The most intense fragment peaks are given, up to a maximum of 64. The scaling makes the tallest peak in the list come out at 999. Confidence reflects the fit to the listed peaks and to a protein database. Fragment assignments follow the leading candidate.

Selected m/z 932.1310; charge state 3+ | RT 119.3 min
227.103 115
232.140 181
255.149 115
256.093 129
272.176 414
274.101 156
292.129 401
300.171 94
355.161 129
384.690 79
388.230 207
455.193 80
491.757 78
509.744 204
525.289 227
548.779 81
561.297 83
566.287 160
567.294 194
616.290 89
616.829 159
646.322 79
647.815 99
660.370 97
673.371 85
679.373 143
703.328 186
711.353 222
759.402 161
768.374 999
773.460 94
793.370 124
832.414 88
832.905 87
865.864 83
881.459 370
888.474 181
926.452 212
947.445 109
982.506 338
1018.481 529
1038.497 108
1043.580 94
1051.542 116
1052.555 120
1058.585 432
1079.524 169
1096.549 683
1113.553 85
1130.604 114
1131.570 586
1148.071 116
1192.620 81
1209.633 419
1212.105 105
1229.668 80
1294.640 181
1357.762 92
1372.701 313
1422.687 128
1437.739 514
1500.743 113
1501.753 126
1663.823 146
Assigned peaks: y2 232.140 | b3-H2O 256.093 | b3 274.101 | internal YQ 292.129 | b4-H2O 355.161 | y8(2+) 384.690 | y4 388.230 | internal YQY 455.193 | y10(2+) 491.757 | b10(2+) 509.744 | y5 525.289 | y11(2+) 548.779 | b11(2+) 566.287 | b6 616.290 | b12(2+) 647.815 | b7 703.328 | y7 711.353 | y8 768.374 | y15(2+) 832.414 | y9 881.459 | precursor-NH3(3+) 926.452 | b9 947.445 | y10 982.506 | b10 1018.481 | y11-NH3 1079.524 | y11 1096.549 | b11-H2O 1113.553 | b11 1131.570 | y12 1209.633 | b12 1294.640 | y13 1372.701 | b13 1422.687 | y14 1500.743 | y14 13C 1501.753 | y15 1663.823
Match: DGTVKDSPFAIYQYLNTIGGEHGVGR
ID confidence: firm
Other contenders: none
Mods: none | Explained intensity: 66% | Bonds covered: 17 of 25 | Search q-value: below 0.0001 | Protein: Argininosuccinate synthase (NEMVEDRAFT_v1g173898, A7SSL8) | Residues: 243-268 | Species: Nematostella vectensis | Neutral mass: 2793.371 Da

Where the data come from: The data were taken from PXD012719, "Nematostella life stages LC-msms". Species sampled: Nematostella vectensis. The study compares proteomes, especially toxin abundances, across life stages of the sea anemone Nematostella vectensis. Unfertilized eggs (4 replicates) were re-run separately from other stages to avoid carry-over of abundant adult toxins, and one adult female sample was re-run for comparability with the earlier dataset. Digestion enzyme: trypsin. Mass spectrometer Q Exactive, fragmentation HCD.